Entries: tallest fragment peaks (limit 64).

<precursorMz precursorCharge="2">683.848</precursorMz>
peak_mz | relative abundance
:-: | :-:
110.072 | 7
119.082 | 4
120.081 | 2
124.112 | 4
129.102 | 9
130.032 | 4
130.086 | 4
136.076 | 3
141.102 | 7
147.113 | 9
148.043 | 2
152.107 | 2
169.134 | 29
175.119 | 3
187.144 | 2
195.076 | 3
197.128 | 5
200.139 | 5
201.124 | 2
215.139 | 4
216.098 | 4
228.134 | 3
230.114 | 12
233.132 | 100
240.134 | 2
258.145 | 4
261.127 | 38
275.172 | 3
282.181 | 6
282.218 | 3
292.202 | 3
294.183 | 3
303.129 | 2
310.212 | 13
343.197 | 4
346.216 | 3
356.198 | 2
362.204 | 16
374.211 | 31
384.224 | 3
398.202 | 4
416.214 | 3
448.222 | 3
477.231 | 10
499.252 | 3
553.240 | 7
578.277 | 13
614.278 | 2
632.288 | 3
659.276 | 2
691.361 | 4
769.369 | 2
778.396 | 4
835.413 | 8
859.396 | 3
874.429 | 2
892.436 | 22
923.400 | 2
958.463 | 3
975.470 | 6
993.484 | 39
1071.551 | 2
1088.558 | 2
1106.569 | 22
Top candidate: M(+15.99)IITGGSLTDSQK, 0.99
PTMs: oxidation on M1 | Explained intensity: 72% | Bond coverage: 11 of 12 | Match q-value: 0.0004
Matched peaks:
- y1-H2O, 129.102
- y1-NH3, 130.086
- y1, 147.113
- internal IT-CO, 187.144
- b2-CH4SO, 197.128
- internal SL, 201.124
- internal IT, 215.139
- internal SQ, 216.098
- a2, 233.132
- y2-NH3, 258.145
- b2, 261.127
- y2, 275.172
- internal TGGS, 303.129
- b3-CH4SO, 310.212
- a3, 346.216
- b3-H2O, 356.198
- y3, 362.204
- b3, 374.211
- y4, 477.231
- y5, 578.277
- y6, 691.361
- y7, 778.396
- y8, 835.413
- y9-H2O, 874.429
- y9, 892.436
- y10-H2O, 975.470
- y10, 993.484
- y11-H2O, 1088.558
- y11, 1106.569

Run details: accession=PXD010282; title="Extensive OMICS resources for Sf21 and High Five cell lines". Species listed for the study: Spodoptera frugiperda and Trichoplusia ni. The protease used was trypsin. Fragment peaks have been charge-reduced to 1+ wherever their charge could be determined.